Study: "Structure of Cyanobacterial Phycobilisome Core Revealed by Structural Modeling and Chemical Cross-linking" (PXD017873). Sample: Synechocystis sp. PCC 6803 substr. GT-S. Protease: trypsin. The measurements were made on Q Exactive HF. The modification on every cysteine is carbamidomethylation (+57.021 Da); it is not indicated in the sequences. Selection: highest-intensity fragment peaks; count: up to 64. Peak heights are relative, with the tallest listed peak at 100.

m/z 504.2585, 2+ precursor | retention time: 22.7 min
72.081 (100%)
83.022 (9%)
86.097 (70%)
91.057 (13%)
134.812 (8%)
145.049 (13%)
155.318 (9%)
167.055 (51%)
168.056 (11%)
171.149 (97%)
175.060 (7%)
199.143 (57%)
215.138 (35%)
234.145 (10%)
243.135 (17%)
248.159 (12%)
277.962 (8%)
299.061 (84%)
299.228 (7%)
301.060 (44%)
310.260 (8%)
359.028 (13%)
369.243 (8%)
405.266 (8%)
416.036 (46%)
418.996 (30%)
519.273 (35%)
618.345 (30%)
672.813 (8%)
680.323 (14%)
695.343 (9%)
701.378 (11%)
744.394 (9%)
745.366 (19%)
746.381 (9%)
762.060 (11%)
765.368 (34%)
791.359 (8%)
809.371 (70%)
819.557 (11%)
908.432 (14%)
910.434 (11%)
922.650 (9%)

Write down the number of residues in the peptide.
Length: 9 residues.

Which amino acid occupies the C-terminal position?
Residue: lysine (K).

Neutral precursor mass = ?
Multiplying (m/z − 1.00728) by 2 gives a neutral mass of 1006.502 Da.

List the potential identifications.
IEM(ox)VAEATK - 98%

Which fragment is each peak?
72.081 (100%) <imm V>
83.022 (9%) <n/a>
86.097 (70%) <imm L/I>
91.057 (13%) <n/a>
134.812 (8%) <n/a>
145.049 (13%) <n/a>
155.318 (9%) <n/a>
167.055 (51%) <n/a>
168.056 (11%) <n/a>
171.149 (97%) <n/a>
175.060 (7%) <n/a>
199.143 (57%) <n/a>
215.138 (35%) <a2+>
234.145 (10%) <n/a>
243.135 (17%) <b2+>
248.159 (12%) <y2+>
277.962 (8%) <n/a>
299.061 (84%) <n/a>
299.228 (7%) <n/a>
301.060 (44%) <n/a>
310.260 (8%) <n/a>
359.028 (13%) <n/a>
369.243 (8%) <n/a>
405.266 (8%) <n/a>
416.036 (46%) <n/a>
418.996 (30%) <n/a>
519.273 (35%) <y5+>
618.345 (30%) <y6+>
672.813 (8%) <n/a>
680.323 (14%) <n/a>
695.343 (9%) <n/a>
701.378 (11%) <y7-CH4SO+>
744.394 (9%) <n/a>
745.366 (19%) <n/a>
746.381 (9%) <n/a>
762.060 (11%) <n/a>
765.368 (34%) <y7+>
791.359 (8%) <n/a>
809.371 (70%) <n/a>
819.557 (11%) <n/a>
908.432 (14%) <n/a>
910.434 (11%) <n/a>
922.650 (9%) <n/a>